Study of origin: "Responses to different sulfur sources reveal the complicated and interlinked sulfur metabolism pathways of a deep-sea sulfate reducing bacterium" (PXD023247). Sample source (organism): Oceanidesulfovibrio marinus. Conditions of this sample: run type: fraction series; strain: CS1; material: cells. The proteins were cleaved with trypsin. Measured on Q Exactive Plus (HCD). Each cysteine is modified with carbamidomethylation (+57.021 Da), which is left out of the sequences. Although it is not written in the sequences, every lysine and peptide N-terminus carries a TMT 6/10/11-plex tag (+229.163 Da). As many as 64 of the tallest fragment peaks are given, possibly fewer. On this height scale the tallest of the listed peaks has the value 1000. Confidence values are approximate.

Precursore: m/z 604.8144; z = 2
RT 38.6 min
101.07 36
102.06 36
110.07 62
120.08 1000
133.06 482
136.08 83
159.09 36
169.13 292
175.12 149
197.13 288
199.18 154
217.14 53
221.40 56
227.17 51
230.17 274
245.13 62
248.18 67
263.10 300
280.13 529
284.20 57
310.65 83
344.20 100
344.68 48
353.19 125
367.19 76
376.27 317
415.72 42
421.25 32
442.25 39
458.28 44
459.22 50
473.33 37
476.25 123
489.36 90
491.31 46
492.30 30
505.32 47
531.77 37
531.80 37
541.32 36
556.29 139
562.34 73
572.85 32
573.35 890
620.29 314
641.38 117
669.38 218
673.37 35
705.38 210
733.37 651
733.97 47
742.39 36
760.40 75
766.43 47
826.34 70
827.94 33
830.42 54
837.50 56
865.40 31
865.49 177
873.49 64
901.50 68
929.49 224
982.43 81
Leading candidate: M[Oxidation]ENIPVFN
Estimated probability: 99%
Modifications: oxidation on M1
Chemical formula: C51[13C]4H86N11[15N]O16S
Explained intensity: 61%
Bonds covered: 5 of 7
Protein: Glutamine synthetase (DQK91_03950, A0A6P1ZJN8)
Protein positions: 1-8
Taxon: Oceanidesulfovibrio marinus
Termini: one end was not made by the enzyme
Order not shown by the fragments: M1-N3
Marked peaks: Imm-F at 120.08; b4 at 733.37; y2 at 280.13; y1 at 133.06; b3 at 620.29; y2-NH3 at 263.10; internal PV-CO at 169.13; internal PV at 197.13; whole tag at 230.17; b6 at 929.49; b4-CH4SO at 669.38; a4 at 705.38; b6-CH4SO at 865.49; b3-CH4SO at 556.29; y4 at 476.25; internal PVF at 344.20; a6 at 901.50; b5 at 830.42; y4-NH3 at 459.22; b5-CH4SO at 766.43; b2-CH4SO at 442.25; Imm-E at 102.06